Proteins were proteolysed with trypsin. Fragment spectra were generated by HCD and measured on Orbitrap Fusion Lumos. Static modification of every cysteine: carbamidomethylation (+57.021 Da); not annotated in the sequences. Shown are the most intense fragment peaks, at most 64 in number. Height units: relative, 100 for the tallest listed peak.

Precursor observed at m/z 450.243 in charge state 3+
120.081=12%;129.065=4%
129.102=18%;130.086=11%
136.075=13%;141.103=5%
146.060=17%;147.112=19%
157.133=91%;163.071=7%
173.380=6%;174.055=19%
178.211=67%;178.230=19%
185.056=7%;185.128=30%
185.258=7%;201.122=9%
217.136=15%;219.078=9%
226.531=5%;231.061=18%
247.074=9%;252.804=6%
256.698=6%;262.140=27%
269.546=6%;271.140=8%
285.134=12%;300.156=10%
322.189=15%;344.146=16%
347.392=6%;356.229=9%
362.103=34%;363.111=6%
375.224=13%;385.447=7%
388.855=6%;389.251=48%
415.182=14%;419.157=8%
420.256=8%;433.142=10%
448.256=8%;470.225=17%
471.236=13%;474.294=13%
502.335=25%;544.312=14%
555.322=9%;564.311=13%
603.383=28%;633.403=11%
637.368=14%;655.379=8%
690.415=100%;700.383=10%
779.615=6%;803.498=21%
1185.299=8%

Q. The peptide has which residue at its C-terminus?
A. Lysine (K).

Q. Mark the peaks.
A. [(147.112, "y1"), (389.251, "y2"), (502.335, "y3"), (603.383, "y4"), (690.415, "y5"), (803.498, "y6"), (185.128, "b2"), (300.156, "b3"), (415.182, "b4"), (129.102, "y1-H2O"), (130.086, "y1-NH3"), (157.133, "a2"), (344.146, "LDD internal"), (362.103, "DDM internal"), (544.312, "STLK(+114.04) internal")]

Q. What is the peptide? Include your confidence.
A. ALDDMISTLK(+114.04)K 0.99

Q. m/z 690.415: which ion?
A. m/z 690.415 represents y5, namely the last 5 residues (STLKK), charge 1+.